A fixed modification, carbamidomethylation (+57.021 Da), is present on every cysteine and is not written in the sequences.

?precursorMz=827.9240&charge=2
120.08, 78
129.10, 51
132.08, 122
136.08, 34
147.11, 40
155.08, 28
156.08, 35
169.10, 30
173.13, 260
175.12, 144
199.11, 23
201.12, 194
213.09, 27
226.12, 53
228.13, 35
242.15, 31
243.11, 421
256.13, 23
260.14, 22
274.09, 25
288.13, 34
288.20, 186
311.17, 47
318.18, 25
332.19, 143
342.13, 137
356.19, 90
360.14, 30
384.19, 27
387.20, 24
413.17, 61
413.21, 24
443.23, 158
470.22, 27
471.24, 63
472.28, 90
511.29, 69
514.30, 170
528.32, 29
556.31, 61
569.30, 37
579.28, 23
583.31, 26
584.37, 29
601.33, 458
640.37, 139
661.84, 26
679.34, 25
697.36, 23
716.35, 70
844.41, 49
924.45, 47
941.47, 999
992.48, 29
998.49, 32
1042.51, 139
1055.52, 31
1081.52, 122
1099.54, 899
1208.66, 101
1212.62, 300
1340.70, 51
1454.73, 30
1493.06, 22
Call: SLNQLGTPQDSPELR
Assignment confidence: 99%
Chemical formula: C69H115N21O26
Intensity explained: 76%
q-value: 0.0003
Peak identities: 173.13 -> a2; 175.12 -> y1; 199.11 -> internal-TP; 201.12 -> b2; 226.12 -> internal-PQ; 228.13 -> internal-LN; 242.15 -> internal-QL; 243.11 -> internal-NQ; 256.13 -> internal-GTP; 288.20 -> y2; 356.19 -> internal-LNQ; 384.19 -> internal-GTPQ; 413.21 -> internal-NQLG; 443.23 -> b4; 471.24 -> y8²⁺; 514.30 -> y4; 528.32 -> a5; 556.31 -> b5; 601.33 -> y5; 661.84 -> y12-H2O²⁺; 697.36 -> b7-NH3; 716.35 -> y6; 844.41 -> y7; 924.45 -> y8-NH3; 941.47 -> y8; 1042.51 -> y9; 1081.52 -> y10-H2O; 1099.54 -> y10; 1212.62 -> y11; 1340.70 -> y12; 1454.73 -> y13

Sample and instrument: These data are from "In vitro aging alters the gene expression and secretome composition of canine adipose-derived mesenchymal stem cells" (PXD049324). Sample species: Canis lupus familiaris. Sample conditions: strain: adipose-derived mesenchymal stem cells; material: secretome (conditioned culture medium); health: healthy donor; medium: serum-free DMEM low glucose, 48 h; extract: TCA/deoxycholate protein precipitation, trypsin digest. The digest was prepared with trypsin. Data were collected on Q Exactive Plus.